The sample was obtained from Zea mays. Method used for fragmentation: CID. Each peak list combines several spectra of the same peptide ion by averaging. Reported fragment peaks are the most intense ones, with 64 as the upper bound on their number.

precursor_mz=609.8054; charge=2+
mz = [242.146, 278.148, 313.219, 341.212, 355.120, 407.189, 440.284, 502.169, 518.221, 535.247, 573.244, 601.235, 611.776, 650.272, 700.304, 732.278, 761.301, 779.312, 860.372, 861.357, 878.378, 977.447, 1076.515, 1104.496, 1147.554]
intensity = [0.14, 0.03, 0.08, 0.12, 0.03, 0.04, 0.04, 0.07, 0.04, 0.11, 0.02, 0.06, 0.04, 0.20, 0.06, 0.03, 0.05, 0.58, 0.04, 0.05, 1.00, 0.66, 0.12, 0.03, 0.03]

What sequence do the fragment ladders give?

The precursor ion (m/z 609.8054, charge 2+) has a neutral mass of 1217.596 Da.

The y-ion series, read from the C-terminus, with a start of 19.018 (water plus a proton):
y2 278.148: +259.130 = a mass that would fit C + R, or K + M
y3 407.189: +129.041 = E
y4 535.247: +128.058 = Q
y5 650.272: +115.025 = D
y6 779.312: +129.040 = E
y7 878.378: +99.066 = V
y8 977.447: +99.069 = V
y9 1076.515: +99.068 = V
y10 1147.554: +71.039 = A
Delta mass, final y ion to intact peptide (MH+): 71.05 = A

b series, N-terminal end first, starting from the mass of a proton (1.007):
b? 242.146: +241.139 = a mass that would fit L/I + Q
b? 341.212: +99.066 = V
b? 440.284: +99.072 = V

From these steps alone: AAVVVEDQE<259.130>.

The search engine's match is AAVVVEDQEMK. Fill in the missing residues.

259.130 Da is MK, whose residues add up to 259.135.
Calculated mass 1217.596 Da; observed 1217.596 Da.

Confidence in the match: almost certain, 99%
Peak identities: 278.148 = y2, 407.189 = y3, 535.247 = y4, 650.272 = y5, 779.312 = y6, 878.378 = y7, 977.447 = y8, 1076.515 = y9, 1147.554 = y10, 242.146 = b3, 341.212 = b4, 440.284 = b5, 518.221 = y4-NH3, 761.301 = y6-H2O, 860.372 = y7-H2O, 861.357 = y7-NH3, 313.219 = a4, 502.169 = int EDQE